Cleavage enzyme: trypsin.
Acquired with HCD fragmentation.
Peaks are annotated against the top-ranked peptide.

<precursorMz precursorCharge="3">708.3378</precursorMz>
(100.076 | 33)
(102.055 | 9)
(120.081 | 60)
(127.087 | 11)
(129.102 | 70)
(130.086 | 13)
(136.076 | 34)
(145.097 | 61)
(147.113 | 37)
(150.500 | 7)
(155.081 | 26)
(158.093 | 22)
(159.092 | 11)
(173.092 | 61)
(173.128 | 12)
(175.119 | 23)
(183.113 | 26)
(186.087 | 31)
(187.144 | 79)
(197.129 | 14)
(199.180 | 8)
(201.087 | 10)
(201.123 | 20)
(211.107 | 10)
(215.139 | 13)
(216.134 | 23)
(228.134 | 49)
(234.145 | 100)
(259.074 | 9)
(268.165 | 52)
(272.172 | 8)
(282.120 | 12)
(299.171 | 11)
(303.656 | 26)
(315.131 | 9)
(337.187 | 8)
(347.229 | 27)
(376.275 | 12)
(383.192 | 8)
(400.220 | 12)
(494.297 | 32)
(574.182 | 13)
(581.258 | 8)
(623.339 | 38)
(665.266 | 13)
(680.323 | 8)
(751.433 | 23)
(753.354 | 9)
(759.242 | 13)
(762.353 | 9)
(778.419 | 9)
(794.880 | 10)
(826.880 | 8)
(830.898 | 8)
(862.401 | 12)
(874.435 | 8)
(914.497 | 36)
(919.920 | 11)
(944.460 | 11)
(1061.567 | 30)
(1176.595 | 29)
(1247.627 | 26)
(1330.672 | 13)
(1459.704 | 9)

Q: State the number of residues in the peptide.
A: 18 residues.

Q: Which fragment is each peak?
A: 102.055: imm. E, 120.081: imm. F, 129.102: y1-H2O, 130.086: y1-NH3, 136.076: imm. Y, 145.097: a2, 147.113: y1, 155.081: b2-H2O, 158.093: internal-NA-CO, 173.092: b2, 173.128: internal-LS-CO, 183.113: internal-LS-H2O, 186.087: internal-NA, 187.144: internal-TL-CO, 197.129: internal-TL-H2O, 201.087: internal-AE, 201.123: internal-LS, 215.139: internal-TL, 216.134: y2-H2O, 228.134: internal-LN, 234.145: y2, 268.165: b3-H2O, 299.171: internal-LNA, 303.656: y5-NH3^2, 315.131: internal-NAE, 347.229: y3, 383.192: b4-NH3, 400.220: b4, 494.297: y4, 623.339: y5, 751.433: y6, 753.354: y12-H2O^2, 762.353: y12^2, 794.880: y13-CH4SO^2, 826.880: y13^2, 862.401: y14^2, 914.497: y7, 1061.567: y8, 1176.595: y9, 1247.627: y10, 1330.672: y11-CH4SO, 1459.704: y12-CH4SO

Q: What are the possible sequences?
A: ATLNAEEM(ox)ADFYKEFLSK
Confidence: 0.99
Lower-ranked matches: none

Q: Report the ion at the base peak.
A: The peak at m/z 234.145 belongs to y2, i.e. the last 2 residues (SK), charge 1+.

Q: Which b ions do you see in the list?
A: b2 and b4.